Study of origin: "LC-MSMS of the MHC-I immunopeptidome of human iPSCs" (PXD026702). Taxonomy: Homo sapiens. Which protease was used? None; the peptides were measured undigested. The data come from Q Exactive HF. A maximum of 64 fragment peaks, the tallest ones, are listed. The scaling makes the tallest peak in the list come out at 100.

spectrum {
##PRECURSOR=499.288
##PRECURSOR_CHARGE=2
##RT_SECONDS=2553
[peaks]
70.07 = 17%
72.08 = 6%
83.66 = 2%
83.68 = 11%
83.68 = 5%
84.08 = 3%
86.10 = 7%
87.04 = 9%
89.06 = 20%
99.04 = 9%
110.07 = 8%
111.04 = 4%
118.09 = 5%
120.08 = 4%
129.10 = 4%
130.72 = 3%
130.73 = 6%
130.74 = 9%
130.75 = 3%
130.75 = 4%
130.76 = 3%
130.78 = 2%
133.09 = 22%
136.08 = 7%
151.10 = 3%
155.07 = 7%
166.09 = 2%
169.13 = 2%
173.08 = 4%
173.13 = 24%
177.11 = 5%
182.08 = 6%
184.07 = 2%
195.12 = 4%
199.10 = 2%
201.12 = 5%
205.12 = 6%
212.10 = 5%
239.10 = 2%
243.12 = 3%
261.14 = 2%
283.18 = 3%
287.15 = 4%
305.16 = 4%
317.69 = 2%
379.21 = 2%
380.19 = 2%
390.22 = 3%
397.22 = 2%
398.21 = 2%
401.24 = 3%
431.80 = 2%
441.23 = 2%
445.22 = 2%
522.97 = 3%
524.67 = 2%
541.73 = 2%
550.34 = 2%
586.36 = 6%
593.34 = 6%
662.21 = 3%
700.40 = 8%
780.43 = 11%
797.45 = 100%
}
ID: SLPNGKPVSV (99%)
Modifications: none
Species: Homo sapiens
Residues the ladder does not order: S1-L2, G5-K6, P7-V8
Ion assignments:
- imm. P, 70.07
- imm. V, 72.08
- imm. K-NH3, 84.08
- imm. L/I, 86.10
- y1, 118.09
- a2, 173.13
- b2, 201.12
- y2, 205.12
- int. PN, 212.10
- int. GKP, 283.18
- y8-H2O^2, 390.22
- int. PNGK, 397.22
- y4, 401.24
- y6, 586.36
- int. PNGKPV, 593.34
- y7, 700.40
- y8-NH3, 780.43
- y8, 797.45